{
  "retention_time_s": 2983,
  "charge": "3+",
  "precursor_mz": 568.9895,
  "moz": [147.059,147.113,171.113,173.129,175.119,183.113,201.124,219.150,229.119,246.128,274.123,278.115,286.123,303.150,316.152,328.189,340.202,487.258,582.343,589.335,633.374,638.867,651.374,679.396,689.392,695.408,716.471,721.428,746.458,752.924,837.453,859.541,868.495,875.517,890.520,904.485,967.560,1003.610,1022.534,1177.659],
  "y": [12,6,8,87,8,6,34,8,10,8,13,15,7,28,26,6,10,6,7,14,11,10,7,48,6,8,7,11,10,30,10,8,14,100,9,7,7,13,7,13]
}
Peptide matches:
#1 SLDIVC(+71.04)KPVPFFLR [0.90]
Modifications: propionamide on C6; Molecular formula: C81H129N19O19S; Precursor mass error: +2.0 ppm; Share of listed intensity explained: 73%; Bond coverage: 9 of 13; Protein: Large ribosomal subunit protein uL15m (MRPL15, Q9P015); Residues the ladder does not order: S1-L2, P8-V9, F11-L13
Annotation: 875.517 y7, 173.129 a2, 679.396 y5, 201.124 b2, 752.924 y12 2+, 303.150 internal-C(+71.04)K, 316.152 b3, 589.335 y9 2+, 1177.659 y9, 1003.610 y8, 274.123 internal-VC(+71.04), 229.119 internal-LD, 638.867 y10 2+, 340.202 y5 2+, 246.128 internal-VC(+71.04)-CO, 695.408 y11 2+, 175.119 y1, 582.343 y4, 183.113 b2-H2O, 328.189 internal-DIV

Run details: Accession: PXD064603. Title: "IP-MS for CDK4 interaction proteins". The biological source of the sample is Homo sapiens. Sample conditions: strain: HEK-293T; material: cells; genotype: Flag-CDK4 overexpression; treatment: anti-Flag immunoprecipitation; time: 48 h after transfection; extract: Flag M2-agarose pull-down, SDS-PAGE. Enzymatic digestion was performed using trypsin. Spectra were recorded on Orbitrap Fusion Lumos using HCD fragmentation.